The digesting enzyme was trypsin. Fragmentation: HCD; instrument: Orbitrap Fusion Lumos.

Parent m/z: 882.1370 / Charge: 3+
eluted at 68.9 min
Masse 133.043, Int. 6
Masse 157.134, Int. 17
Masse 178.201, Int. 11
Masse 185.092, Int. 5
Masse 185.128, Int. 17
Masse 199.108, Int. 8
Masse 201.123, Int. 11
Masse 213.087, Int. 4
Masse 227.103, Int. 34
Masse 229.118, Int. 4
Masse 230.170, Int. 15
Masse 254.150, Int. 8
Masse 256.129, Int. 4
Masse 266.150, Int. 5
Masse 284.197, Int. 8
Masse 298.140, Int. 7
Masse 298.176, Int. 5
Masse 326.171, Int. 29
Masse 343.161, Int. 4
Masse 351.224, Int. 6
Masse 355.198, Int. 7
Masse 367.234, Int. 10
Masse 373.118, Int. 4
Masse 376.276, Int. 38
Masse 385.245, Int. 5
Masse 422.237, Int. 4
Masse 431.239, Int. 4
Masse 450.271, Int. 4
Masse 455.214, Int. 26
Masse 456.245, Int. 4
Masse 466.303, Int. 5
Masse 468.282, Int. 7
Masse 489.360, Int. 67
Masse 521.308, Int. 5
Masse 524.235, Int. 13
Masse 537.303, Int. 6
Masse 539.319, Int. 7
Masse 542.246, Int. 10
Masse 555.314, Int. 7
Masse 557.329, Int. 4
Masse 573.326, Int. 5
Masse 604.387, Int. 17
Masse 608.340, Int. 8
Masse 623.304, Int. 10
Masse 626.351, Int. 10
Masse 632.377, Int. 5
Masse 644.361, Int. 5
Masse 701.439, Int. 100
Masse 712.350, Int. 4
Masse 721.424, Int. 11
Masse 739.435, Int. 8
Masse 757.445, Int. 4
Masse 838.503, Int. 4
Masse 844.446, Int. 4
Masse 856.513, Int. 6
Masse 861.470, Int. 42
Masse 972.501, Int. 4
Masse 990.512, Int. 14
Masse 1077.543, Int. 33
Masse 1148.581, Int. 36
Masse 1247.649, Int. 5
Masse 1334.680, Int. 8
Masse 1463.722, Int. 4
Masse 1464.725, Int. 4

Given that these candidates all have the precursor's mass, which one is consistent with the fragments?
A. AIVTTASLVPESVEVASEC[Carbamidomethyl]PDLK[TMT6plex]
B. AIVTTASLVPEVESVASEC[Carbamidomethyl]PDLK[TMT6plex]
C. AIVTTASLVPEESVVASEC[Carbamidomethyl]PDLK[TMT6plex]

AIVTTASLVPEVESVASEC[Carbamidomethyl]PDLK[TMT6plex], candidate B. Count of matched b and y ions: 18 for A, 20 for B and 18 for C.

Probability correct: 99%
Fragment annotation:
- imm C(cam), 133.04
- a2, 157.13
- internal-PD-CO, 185.09
- b2, 185.13
- internal-PE-CO, 199.11
- internal-VT, 201.12
- internal-PD, 213.09
- internal-PE, 227.10
- internal-EV, 229.12
- cleaved tag, 230.17
- b3, 284.20
- internal-VPE, 326.17
- y4^2, 351.22
- b4-H2O, 367.23
- internal-C[Carbamidomethyl]PD, 373.12
- y1, 376.28
- b4, 385.25
- y5-H2O^2, 422.24
- y5^2, 431.24
- internal-PEVE, 455.21
- b5-H2O, 468.28
- y2, 489.36
- b6-H2O, 539.32
- internal-PEVES, 542.25
- b6, 557.33
- y3, 604.39
- b7-H2O, 626.35
- b7, 644.36
- y4, 701.44
- b8-H2O, 739.44
- b8, 757.45
- b9-H2O, 838.50
- y5-NH3, 844.45
- b9, 856.51
- y5, 861.47
- y6-H2O, 972.50
- y6, 990.51
- y7, 1077.54
- y8, 1148.58
- y9, 1247.65
- y10, 1334.68
- y11, 1463.72
- y11 isotope, 1464.73